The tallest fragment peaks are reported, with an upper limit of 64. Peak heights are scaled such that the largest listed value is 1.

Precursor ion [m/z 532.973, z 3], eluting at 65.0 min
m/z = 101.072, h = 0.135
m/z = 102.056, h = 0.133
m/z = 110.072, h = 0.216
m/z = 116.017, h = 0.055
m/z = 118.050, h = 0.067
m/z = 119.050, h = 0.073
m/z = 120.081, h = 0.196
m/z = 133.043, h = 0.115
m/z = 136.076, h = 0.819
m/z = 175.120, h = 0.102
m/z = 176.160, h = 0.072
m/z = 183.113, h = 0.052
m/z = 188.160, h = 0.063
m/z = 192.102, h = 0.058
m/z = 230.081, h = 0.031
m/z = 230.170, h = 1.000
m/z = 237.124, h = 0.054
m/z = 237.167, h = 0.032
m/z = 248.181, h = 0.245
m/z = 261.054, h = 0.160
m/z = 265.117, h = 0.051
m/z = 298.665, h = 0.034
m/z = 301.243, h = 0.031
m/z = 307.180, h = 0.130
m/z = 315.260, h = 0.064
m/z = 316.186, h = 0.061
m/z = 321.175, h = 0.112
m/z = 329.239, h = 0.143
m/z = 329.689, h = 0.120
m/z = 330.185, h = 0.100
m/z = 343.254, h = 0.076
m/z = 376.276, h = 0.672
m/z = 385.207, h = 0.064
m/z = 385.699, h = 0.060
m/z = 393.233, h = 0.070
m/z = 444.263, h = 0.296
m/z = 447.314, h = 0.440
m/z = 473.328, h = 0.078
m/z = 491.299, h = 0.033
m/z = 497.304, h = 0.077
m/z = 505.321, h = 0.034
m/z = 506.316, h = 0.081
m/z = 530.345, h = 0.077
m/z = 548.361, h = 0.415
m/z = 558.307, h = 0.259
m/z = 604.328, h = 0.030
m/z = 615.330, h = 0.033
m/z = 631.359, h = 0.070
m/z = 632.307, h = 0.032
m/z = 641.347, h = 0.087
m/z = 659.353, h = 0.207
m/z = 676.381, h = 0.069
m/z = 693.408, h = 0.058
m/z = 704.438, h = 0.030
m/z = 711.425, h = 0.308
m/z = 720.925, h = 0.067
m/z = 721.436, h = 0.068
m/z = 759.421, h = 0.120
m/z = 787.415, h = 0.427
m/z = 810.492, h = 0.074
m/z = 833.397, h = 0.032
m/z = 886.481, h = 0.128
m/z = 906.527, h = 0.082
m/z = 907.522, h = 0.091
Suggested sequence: (+229.16)-VDNTQVYTAK(+229.16)
Confidence: 99%
Modifications: a TMT 6/10/11-plex tag on the N-terminus and a TMT 6/10/11-plex tag on K10; Formula: C65[13C]8H119N15[15N]2O22; Measured neutral mass: 1595.897 Da; Termini: one end was not made by the enzyme; Order not shown by the fragments: none
Fragment assignments:
  230.170 intact tag
  136.076 Y immonium
  376.276 y1
  447.314 y2
  787.415 b5
  548.361 y3
  711.425 y4
  444.263 b2
  558.307 b3
  659.353 b4
  329.239 b1
  101.072 Q immonium
  886.481 b6
  759.421 a5
  641.347 b4-18
  530.345 y3-18
  810.492 y5
  631.359 a4
  693.408 y4-18
  237.124 internal YT-28
  265.117 internal YT
  301.243 a1

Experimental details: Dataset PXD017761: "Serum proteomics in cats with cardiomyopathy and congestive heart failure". The material is from Felis catus. Digestion: trypsin. Source instrument: Q Exactive.